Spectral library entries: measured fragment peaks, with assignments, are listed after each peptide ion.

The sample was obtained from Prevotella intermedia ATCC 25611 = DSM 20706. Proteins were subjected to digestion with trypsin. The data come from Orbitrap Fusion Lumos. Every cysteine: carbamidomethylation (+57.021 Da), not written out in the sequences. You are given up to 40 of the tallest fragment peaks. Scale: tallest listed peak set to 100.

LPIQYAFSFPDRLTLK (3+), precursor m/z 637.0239
110.07	15	?
120.08	71	immonium F
129.10	29	y1-H2O
130.09	25	y1-NH3
136.08	63	immonium Y
147.11	43	y1
183.15	98	a2
211.14	62	b2
214.15	19	int IQ-CO
242.15	38	int IQ
249.16	85	?
260.20	23	y2
277.15	30	?
339.20	41	int PIQ
405.21	50	int IQY
421.76	25	y7^2+
489.31	42	?
527.36	100	?
599.33	20	y15^3+
612.85	16	?
630.43	15	y5
647.86	15	y11^2+
697.46	19	?
729.39	46	y12^2+
754.48	100	?
784.42	19	y13-H2O^2+
784.91	39	y13-NH3^2+
793.42	46	y13^2+
842.51	76	y7
849.97	29	y14^2+
867.57	50	?
898.99	15	?
978.61	18	?
979.60	19	?
989.58	22	y8
995.63	32	?
1076.61	38	y9
1223.68	29	y10
1294.72	24	y11
1458.78	16	?
Confidence in the match: firm